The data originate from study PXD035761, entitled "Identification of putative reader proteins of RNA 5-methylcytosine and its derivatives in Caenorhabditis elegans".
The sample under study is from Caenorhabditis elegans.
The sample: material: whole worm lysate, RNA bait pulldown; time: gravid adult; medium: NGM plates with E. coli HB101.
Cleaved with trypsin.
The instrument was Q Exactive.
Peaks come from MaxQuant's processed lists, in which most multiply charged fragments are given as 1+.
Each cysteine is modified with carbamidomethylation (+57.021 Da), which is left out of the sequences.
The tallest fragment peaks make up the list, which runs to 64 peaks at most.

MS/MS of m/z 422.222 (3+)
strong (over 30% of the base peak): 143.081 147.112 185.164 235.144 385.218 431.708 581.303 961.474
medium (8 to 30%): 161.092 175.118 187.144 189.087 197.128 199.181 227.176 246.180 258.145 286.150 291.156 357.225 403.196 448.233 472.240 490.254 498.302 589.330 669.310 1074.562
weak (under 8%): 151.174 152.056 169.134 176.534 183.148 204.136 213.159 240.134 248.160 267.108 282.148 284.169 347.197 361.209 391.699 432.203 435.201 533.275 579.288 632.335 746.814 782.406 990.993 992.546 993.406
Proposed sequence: REVLNYEDVK (0.99)
Modified residues: none
Monoisotopic mass: 1263.6459 Da
Matched intensity: 24%
Backbone bonds with an ion: 7 of 9
Species: Caenorhabditis elegans
Order not fixed by the main ion series: R1-E2, N5-Y6
Labelled peaks: y1 (147.112), y2 (246.180), y3 (361.209), y4 (490.254), b2 (286.150), b3 (385.218), b4 (498.302), y4-H2O (472.240), a3 (357.225)